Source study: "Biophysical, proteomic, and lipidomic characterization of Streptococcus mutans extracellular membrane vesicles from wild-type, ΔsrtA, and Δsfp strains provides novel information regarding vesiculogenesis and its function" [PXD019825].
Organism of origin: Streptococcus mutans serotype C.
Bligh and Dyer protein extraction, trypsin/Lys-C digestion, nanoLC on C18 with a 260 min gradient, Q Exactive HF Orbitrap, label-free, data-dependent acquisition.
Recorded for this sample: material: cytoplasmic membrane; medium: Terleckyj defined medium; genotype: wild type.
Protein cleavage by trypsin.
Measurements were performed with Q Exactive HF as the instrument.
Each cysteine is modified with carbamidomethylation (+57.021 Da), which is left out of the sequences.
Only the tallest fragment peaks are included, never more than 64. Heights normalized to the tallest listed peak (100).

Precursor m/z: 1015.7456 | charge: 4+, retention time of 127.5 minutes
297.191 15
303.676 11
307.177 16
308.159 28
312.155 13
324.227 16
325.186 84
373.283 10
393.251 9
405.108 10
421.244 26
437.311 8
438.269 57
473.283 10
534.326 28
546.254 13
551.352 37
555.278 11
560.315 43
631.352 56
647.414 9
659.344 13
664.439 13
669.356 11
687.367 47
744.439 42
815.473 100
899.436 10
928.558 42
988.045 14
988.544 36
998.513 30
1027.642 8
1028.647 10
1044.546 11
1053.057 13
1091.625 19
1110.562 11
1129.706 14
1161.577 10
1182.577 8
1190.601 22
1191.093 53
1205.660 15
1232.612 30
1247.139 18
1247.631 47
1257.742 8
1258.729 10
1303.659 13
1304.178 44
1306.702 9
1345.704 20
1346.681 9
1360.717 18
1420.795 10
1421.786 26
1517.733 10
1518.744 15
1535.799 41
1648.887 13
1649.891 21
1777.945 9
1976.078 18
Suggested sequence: KQETSIPDVYAIGDCATVYDNAINDTNYIALASNALR [high, 99%]
PTMs: only the fixed ones
Molecular formula: C175H275N47O62S
Calculated mass: 4058.9531 Da
Explained intensity: 42%
Backbone bonds with an ion: 17 of 36
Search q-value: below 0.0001
Labelled peaks: y6-18^2 (307.177), internal PDV (312.155), y4 (473.283), internal PDVYA (546.254), y5 (560.315), y6 (631.352), internal PDVYAI (659.344), b6-18 (669.356), b6 (687.367), y7 (744.439), y8 (815.473), b8 (899.436), y9 (928.558), b9 (998.513), y10 (1091.625), b10 (1161.577), y11 (1205.660), b11 (1232.612), y12 (1306.702), b12 (1345.704), b14 (1517.733), y14-17 (1518.744), y14 (1535.799)